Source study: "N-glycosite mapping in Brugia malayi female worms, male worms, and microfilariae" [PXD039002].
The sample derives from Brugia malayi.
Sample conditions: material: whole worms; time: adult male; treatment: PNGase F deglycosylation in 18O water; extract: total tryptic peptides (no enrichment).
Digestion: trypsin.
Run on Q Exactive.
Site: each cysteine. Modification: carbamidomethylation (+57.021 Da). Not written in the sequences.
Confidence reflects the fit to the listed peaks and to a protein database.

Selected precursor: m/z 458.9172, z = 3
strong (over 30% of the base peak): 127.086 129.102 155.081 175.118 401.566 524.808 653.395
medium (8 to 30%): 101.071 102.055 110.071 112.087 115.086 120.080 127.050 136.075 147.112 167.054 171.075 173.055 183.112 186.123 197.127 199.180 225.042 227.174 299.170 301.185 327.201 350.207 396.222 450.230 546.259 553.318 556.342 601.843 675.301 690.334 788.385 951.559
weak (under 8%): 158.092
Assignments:
147.112  y1
301.185  y3
556.342  y6
653.395  y7
327.201  y7^2+
951.559  y10
524.808  y11^2+
553.318  y12^2+
601.843  y13^2+
401.566  y13^3+
173.055  b2
129.102  y1-H2O
299.170  int(P(+15.99)GK)
396.222  int(PP(+15.99)GK)
Putative peptide: GDPGPP(+15.99)GKPGVVGPK (prob. 70%)